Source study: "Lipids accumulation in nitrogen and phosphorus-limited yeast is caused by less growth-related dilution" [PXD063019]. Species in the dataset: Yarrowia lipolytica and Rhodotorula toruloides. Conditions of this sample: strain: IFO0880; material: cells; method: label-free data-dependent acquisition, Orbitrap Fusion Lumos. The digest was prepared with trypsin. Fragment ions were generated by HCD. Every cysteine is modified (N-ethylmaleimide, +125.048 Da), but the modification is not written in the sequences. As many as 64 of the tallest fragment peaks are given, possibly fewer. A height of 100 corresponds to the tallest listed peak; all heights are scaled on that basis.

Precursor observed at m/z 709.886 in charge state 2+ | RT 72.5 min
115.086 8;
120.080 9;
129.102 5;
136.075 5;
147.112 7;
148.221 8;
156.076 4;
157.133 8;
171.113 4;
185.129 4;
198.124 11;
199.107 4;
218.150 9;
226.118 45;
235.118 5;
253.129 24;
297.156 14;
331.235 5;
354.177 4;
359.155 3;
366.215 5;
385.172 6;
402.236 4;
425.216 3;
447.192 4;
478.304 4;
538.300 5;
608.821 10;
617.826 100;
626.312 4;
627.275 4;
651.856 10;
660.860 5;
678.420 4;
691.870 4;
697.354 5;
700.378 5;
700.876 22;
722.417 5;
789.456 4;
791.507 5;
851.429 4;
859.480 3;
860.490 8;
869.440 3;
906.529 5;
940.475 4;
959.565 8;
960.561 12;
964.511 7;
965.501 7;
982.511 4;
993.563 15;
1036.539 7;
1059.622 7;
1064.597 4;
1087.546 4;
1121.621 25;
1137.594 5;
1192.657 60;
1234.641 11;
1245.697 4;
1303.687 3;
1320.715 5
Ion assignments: y1 = 156.076; a2 = 157.133; b2 = 185.129; y2-H2O = 235.118; y2 = 253.129; y3 = 366.215; internal-PTAD = 385.172; y5 = 538.300; y12-H2O++ = 608.821; y12++ = 617.826; internal-PTADQL = 626.312; b7 = 697.354; p-H2O++ = 700.876; y7 = 722.417; y9 = 965.501; y10 = 1036.539; y11 = 1137.594; y12 = 1234.641; b13-H2O = 1245.697
Top hit: ALPTADQLAATLPH (confidence 99%)
Calculated mass: 1417.7565 Da; Observed mass: 1417.757 Da; Order taken from the database: A1-L2, D6-Q7, L8-A9, A10-T11
Further peaks fit a co-eluting peptide: PQAGASDLSLFLAK (2+), giving y1 = 147.112; y2 = 218.150; b2 = 226.118; b3 = 297.156; y3 = 331.235; b4 = 354.177; b5 = 425.216; y4 = 478.304; b7 = 627.275; y6 = 678.420; y7 = 791.507; y8 = 906.529; b10 = 940.475; y9 = 993.563; y10 = 1064.597; b11 = 1087.546; y11 = 1121.621; y12 = 1192.657; y13 = 1320.715